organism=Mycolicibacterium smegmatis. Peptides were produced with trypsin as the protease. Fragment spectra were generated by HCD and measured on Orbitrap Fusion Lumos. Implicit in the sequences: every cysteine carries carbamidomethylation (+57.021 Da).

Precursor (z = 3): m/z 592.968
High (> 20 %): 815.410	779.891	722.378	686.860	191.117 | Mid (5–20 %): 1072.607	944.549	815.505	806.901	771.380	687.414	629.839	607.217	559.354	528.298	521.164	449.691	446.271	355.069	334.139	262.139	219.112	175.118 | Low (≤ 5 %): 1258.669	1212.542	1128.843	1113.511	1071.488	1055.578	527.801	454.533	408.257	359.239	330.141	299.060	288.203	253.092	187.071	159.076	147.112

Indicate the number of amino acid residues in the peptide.
Residue count: 16.

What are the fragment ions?
y14 2+ at 779.891, a2 at 191.117, y15 2+ at 815.410, y13 2+ at 722.378, y12 2+ at 686.860, y14-NH3 2+ at 771.380, y11 2+ at 629.839, b2 at 219.112, y4 at 446.271, y5 at 559.354, y6 at 687.414, b3 at 334.139, y7 at 815.505, y8 at 944.549, y15-NH3 2+ at 806.901, y9 at 1072.607, y1 at 175.118, y9-NH3 2+ at 528.298, y7 2+ at 408.257, y3 at 359.239, y9-H2O 2+ at 527.801, AD internal at 187.071, y9-NH3 at 1055.578, y2 at 288.203, SA internal at 159.076, y11 at 1258.669

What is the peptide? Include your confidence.
FADANGEQEKQISAIR
How sure: 99%

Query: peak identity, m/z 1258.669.
m/z 1258.669 is due to y11, that is, the last 11 residues (GEQEKQISAIR), charge 1+.

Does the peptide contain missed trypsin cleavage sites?
Cleavage was missed after K10, for a total of 1.

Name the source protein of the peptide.
ABC transporter periplasmic-binding protein YtfQ (MSMEG_1712, A0QT50), residues 73 to 88; number of other genes with the same peptide: 1.